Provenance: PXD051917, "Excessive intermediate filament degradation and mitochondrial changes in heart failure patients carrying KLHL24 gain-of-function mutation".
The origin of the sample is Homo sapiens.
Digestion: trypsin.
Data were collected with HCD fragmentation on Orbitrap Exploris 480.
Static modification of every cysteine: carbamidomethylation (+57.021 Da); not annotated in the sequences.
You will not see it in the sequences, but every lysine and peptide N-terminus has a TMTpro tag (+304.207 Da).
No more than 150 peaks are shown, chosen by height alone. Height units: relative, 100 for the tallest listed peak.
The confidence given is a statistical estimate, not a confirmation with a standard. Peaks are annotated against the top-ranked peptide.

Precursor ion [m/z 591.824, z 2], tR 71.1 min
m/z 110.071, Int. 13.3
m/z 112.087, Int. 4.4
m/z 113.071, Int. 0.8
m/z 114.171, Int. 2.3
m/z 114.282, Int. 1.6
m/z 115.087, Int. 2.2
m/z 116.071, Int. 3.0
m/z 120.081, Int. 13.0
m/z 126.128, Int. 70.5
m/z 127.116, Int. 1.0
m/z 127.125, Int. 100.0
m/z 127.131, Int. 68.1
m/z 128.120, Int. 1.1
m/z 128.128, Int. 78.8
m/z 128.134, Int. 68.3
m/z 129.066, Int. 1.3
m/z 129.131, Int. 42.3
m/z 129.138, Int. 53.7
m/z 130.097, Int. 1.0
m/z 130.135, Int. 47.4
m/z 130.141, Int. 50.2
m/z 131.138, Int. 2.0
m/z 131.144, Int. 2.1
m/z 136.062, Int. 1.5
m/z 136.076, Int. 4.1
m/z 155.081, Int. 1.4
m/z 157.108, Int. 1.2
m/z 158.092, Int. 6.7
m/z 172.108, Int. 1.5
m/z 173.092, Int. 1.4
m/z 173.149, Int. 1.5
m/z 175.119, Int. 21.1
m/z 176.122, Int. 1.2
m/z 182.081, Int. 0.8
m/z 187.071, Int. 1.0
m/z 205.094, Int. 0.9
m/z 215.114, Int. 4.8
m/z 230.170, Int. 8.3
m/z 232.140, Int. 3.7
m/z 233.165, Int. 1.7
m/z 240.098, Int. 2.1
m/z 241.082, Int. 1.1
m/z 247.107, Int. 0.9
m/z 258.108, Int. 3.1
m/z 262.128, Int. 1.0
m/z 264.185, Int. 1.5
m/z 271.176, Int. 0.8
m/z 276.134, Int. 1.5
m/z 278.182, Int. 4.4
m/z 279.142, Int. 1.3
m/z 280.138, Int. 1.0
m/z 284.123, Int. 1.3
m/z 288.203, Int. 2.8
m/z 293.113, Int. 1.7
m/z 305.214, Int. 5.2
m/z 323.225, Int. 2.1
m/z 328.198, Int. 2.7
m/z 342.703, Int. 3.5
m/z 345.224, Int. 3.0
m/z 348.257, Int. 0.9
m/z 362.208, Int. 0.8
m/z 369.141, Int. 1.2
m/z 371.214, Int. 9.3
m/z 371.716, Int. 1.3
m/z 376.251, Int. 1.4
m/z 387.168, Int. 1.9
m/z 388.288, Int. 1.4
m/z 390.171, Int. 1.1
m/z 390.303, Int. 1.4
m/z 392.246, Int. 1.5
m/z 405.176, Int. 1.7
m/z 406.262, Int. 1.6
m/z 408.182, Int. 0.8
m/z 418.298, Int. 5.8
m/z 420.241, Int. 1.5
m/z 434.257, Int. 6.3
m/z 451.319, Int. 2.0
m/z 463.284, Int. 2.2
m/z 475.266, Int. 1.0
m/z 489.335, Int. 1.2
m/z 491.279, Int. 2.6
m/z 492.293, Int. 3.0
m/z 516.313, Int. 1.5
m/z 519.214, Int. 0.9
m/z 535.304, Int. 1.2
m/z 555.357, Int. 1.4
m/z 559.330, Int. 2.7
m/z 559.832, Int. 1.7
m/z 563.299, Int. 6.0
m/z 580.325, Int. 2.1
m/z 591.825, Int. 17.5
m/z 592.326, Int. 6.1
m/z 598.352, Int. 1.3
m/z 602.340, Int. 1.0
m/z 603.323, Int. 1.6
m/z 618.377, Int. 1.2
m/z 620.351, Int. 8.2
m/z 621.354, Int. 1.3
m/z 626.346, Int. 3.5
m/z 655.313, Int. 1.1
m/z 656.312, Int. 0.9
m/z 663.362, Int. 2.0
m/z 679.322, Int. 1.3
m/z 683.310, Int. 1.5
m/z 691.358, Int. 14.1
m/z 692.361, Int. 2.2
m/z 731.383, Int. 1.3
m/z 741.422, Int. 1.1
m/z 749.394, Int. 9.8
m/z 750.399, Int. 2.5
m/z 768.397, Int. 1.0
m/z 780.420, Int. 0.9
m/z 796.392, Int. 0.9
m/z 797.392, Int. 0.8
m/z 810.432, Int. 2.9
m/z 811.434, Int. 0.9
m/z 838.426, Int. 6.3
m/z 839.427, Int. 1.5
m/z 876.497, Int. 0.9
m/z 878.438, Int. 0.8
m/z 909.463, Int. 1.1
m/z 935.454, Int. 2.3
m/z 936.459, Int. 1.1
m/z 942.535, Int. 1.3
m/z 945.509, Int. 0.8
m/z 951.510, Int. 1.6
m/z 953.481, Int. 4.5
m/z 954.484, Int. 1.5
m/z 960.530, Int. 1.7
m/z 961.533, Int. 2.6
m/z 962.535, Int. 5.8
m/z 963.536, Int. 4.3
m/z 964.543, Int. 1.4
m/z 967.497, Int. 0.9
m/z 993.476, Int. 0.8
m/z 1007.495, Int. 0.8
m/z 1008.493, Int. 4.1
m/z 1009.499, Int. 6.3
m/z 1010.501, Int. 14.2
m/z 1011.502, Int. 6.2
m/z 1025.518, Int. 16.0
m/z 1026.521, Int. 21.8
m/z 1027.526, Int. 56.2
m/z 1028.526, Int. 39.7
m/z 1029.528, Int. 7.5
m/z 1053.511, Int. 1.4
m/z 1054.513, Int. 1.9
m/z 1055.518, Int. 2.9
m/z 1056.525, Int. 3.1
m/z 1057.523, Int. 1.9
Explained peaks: 175.119: y(1)+ +R; 232.140: y(2)+ +G; 345.224: y(3)+ +L; 492.293: y(4)+ +F; 620.351: y(5)+ +Q; 749.394: y(6)+ +E; 434.257: b(1)+ +E; 563.299: b(2)+ +E; 691.358: b(3)+ +Q; 838.426: b(4)+ +F; 951.510: b(5)+ +L; 157.108: y(1)-H2O+; 158.092: y(1)-NH3+; 215.114: y(2)-NH3+; 328.198: y(3)-NH3+; 475.266: y(4)-NH3+; 603.323: y(5)-NH3+; 731.383: y(6)-H2O+; 406.262: a(1)+; 535.304: a(2)+; 663.362: a(3)+; 810.432: a(4)+; 591.825: precursor++; 387.168: int(EQF-H2O); 405.176: int(EQF); 112.087: R-NH3 immonium; 120.081: F immonium; 305.214: intact tag; 126.128: reporter; 127.125: reporter; 127.131: reporter; 128.128: reporter; 128.134: reporter; 129.131: reporter; 129.138: reporter; 130.135: reporter; 130.141: reporter; 131.138: reporter; 131.144: reporter; 176.122: y(1)+ 13C; 592.326: precursor++ 13C; 621.354: y(5)+ 13C; 692.361: b(3)+ 13C; 750.399: y(6)+ 13C; 811.434: a(4)+ 13C; 839.427: b(4)+ 13C
Hits:
1) EEQFLGR 99%
Modifications: only the fixed ones
Calculated monoisotopic mass: 1181.6365 Da
Intensity explained: 68%
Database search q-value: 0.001
Species: Homo sapiens
Neutral mass: 1181.633 Da